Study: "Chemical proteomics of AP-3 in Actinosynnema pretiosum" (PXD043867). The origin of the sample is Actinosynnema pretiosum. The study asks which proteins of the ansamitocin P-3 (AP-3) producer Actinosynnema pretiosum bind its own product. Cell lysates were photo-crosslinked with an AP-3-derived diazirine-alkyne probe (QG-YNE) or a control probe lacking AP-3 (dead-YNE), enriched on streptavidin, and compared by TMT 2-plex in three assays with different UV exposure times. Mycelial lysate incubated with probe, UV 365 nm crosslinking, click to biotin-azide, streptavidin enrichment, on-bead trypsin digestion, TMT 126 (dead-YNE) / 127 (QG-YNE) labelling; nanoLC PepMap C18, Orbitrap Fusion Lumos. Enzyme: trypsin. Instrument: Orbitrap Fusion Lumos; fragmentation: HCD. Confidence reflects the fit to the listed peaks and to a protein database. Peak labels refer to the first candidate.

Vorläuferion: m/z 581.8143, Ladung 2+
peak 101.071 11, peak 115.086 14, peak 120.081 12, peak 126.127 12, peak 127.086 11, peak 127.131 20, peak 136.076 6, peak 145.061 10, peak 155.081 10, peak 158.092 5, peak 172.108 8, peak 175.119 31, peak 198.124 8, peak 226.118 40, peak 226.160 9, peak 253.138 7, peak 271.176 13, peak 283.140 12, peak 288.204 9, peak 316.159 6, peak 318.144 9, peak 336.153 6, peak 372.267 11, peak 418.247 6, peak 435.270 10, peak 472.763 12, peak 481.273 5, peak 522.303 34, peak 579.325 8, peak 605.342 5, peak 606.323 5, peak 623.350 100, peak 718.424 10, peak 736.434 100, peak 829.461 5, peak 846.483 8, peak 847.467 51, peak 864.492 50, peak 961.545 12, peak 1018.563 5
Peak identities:
| m/z | ion |
|---|---|
| 175.12 | y1 |
| 288.20 | y2 |
| 435.27 | y3 |
| 522.30 | y4 |
| 623.35 | y5 |
| 736.43 | y6 |
| 864.49 | y7 |
| 961.55 | y8 |
| 481.27 | y8^2 |
| 1018.56 | y9 |
| 145.06 | b2 |
| 158.09 | y1-NH3 |
| 271.18 | y2-NH3 |
| 418.25 | y3-NH3 |
| 605.34 | y5-H2O |
| 606.32 | y5-NH3 |
| 718.42 | y6-H2O |
| 846.48 | y7-H2O |
| 847.47 | y7-NH3 |
| 472.76 | y8-NH3^2 |
| 127.09 | internal-GP-CO |
| 155.08 | internal-GP |
| 198.12 | internal-PQ-CO |
| 226.12 | internal-PQ |
| 283.14 | internal-GPQ |
| 318.14 | internal-TSF-H2O |
| 336.15 | internal-TSF |
| 101.07 | Imm-Q |
| 120.08 | Imm-F |
Call: SGGPQLTSFLR (99%)
PTMs: none | Elemental formula: C51H83N15O16 | Calculated monoisotopic mass: 1161.6142 Da | Bond coverage: 9 of 10 | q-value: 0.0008 | Protein: DUF87 domain-containing protein (KCV87_11965, A0AA45LBI1) | Position in protein: 116-126 | Neutral mass: 1161.614 Da